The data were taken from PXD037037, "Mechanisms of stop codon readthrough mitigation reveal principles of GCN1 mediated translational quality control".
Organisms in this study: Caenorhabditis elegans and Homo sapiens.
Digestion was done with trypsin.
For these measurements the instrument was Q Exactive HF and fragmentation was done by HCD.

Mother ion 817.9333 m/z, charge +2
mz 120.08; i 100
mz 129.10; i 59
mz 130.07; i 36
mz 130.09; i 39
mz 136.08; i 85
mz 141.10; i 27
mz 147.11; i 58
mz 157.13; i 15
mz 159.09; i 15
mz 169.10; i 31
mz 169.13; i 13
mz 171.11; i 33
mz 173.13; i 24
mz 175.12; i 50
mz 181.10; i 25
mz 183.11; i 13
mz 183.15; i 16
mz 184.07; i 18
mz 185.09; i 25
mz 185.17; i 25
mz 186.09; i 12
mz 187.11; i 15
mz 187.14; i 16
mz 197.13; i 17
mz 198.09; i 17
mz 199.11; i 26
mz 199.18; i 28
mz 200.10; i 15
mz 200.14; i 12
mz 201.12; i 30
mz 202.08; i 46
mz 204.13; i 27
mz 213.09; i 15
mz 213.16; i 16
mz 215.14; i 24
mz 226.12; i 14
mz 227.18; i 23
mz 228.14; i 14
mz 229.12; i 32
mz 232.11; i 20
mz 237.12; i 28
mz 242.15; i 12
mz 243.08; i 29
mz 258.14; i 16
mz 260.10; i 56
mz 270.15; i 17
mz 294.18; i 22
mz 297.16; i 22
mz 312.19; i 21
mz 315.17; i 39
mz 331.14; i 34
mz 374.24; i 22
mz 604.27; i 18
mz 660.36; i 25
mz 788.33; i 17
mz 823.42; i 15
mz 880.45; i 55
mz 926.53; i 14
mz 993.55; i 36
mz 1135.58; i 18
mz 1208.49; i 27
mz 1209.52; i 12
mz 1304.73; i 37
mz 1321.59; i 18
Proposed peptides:
1. GW(+15.99)APTLLGYSAQGLGK - favoured
Precursor neutral mass: 1633.852 Da
Interpreted peaks:
* 129.10 = y1-H2O
* 130.09 = y1-NH3
* 136.08 = imm. Y
* 147.11 = y1
* 159.09 = imm. W
* 187.11 = y2-NH3
* 204.13 = y2
* 228.14 = int(GLG)
* 232.11 = a2
* 260.10 = b2
* 270.15 = int(APT)
* 294.18 = int(PTL-H2O)
* 312.19 = int(PTL)
* 331.14 = b3
* 374.24 = y4
* 823.42 = y8
* 880.45 = y9
* 993.55 = y10
* 1304.73 = y13